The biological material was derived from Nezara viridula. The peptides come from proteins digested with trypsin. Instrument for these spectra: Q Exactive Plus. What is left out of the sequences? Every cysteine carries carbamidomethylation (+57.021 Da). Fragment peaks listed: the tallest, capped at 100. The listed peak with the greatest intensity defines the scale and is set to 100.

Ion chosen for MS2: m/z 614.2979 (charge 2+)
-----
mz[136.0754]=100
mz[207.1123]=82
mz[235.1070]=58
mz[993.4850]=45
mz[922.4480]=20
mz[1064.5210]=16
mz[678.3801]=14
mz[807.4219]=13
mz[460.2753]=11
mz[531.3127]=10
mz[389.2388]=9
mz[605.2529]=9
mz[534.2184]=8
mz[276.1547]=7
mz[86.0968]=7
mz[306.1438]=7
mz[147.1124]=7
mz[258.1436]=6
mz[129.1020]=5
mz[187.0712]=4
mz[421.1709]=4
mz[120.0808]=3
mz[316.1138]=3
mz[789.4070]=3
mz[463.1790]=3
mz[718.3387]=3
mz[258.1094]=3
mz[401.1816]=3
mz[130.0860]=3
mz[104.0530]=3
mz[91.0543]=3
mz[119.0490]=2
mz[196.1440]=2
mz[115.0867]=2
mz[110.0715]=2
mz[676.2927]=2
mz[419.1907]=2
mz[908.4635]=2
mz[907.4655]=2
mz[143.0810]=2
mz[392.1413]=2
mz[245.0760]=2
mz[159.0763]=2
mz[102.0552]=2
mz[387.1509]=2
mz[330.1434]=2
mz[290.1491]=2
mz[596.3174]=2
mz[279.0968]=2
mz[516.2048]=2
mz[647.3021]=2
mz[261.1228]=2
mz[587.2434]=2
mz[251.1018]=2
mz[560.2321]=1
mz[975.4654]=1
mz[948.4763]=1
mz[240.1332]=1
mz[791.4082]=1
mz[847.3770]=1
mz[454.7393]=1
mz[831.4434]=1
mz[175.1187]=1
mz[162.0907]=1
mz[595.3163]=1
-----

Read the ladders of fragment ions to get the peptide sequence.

Precursor at m/z 614.2979 and 2+, hence neutral mass 1226.581 Da.

Take water plus a proton (19.018) as the start and read the y series from the C-terminus:
y1 147.1124: +128.0946 = K
y2 276.1547: +129.0423 = E
y3 389.2388: +113.0841 = L/I
y4 460.2753: +71.0365 = A
y5 531.3127: +71.0374 = A
y6 678.3801: +147.0674 = F
y7 807.4219: +129.0418 = E
y8 922.4480: +115.0261 = D
y9 993.4850: +71.0370 = A
y10 1064.5210: +71.0360 = A
Last y -> MH+ (whole peptide): 163.07 = Y

With a proton (1.007) as the starting point, the b ladder from the N-terminus reads:
b2 235.1070: +234.0997 = possibly A + Y, or F + S, or H + P
b3 306.1438: +71.0368 = A
b4 421.1709: +115.0271 = D

The matched peptide reads YAADEFAAIEK and has a calculated mass of 1226.582 Da. These steps cannot tell L from I.

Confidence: 99%
Identified fragments:
86.0968  imm(L/I)
102.0552  imm(E)
115.0867  internal AA-CO
120.0808  imm(F)
129.1020  y1-H2O+
130.0860  y1-NH3+
136.0754  imm(Y)
143.0810  internal AA
147.1124  y1+
159.0763  internal AD-CO
187.0712  internal AD
207.1123  a2+
235.1070  b2+
245.0760  internal DE
258.1094  internal AAD
258.1436  y2-H2O+
276.1547  y2+
290.1491  internal FAA
306.1438  b3+
316.1138  internal ADE
387.1509  internal AADE
389.2388  y3+
392.1413  internal DEF
419.1907  internal EFAA
421.1709  b4+
460.2753  y4+
463.1790  internal ADEF
531.3127  y5+
678.3801  y6+
789.4070  y7-H2O+
807.4219  y7+
922.4480  y8+
993.4850  y9+
1064.5210  y10+